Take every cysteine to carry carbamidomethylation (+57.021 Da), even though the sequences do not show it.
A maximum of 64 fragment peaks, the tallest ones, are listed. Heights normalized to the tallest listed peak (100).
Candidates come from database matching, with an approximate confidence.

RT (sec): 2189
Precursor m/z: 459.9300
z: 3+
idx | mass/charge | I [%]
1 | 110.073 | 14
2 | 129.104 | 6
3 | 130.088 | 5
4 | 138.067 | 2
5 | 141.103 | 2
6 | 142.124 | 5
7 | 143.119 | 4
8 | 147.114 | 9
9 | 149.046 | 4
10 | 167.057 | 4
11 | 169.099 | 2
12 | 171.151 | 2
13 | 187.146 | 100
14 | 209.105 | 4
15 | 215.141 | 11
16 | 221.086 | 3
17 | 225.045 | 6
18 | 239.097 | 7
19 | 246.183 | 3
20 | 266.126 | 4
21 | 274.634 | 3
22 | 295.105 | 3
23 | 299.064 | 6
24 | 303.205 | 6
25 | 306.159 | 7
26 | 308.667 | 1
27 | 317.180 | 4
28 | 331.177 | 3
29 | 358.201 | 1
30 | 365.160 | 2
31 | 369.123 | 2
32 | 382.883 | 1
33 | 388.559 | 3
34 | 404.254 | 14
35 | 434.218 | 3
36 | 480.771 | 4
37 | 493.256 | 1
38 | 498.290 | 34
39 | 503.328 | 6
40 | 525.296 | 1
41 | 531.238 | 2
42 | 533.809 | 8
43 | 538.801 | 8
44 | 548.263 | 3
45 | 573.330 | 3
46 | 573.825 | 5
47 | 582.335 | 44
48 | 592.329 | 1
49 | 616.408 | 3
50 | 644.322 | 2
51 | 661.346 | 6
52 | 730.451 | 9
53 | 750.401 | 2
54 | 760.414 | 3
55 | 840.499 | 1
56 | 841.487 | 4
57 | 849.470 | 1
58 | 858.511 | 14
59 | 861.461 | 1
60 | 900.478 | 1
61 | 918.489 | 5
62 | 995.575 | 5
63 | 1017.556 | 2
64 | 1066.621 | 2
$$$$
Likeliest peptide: TIPAHQNLVTGVK
Confidence in the match: fairly confident
Mods: none
Chemical formula: C61H104N18O18
Matched intensity: 78%
Source protein: U4/U6 small nuclear ribonucleoprotein Prp4 (PRPF4, O43172)
Location: 444-456
Measured neutral mass: 1376.768 Da
Residues the ladder does not order: T1-I2
Ions assigned:
m/z 147.114: y1
m/z 246.183: y2
m/z 303.205: y3
m/z 404.254: y4
m/z 503.328: y5
m/z 616.408: y6
m/z 730.451: y7
m/z 858.511: y8
m/z 995.575: y9
m/z 498.290: y9^2
m/z 533.809: y10^2
m/z 582.335: y11^2
m/z 388.559: y11^3
m/z 215.141: b2
m/z 129.104: y1-H2O
m/z 130.088: y1-NH3
m/z 840.499: y8-H2O
m/z 841.487: y8-NH3
m/z 525.296: y10-NH3^2
m/z 573.330: y11-H2O^2
m/z 573.825: y11-NH3^2
m/z 187.146: a2
m/z 141.103: PA-CO internal
m/z 169.099: PA internal
m/z 209.105: AH internal
m/z 266.126: HQ internal
m/z 306.159: PAH internal
m/z 434.218: PAHQ internal
m/z 493.256: HQNL internal
m/z 548.263: PAHQN internal
m/z 661.346: PAHQNL internal
m/z 110.073: imm H

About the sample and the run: Sample species: Homo sapiens. Ions fragmented via HCD.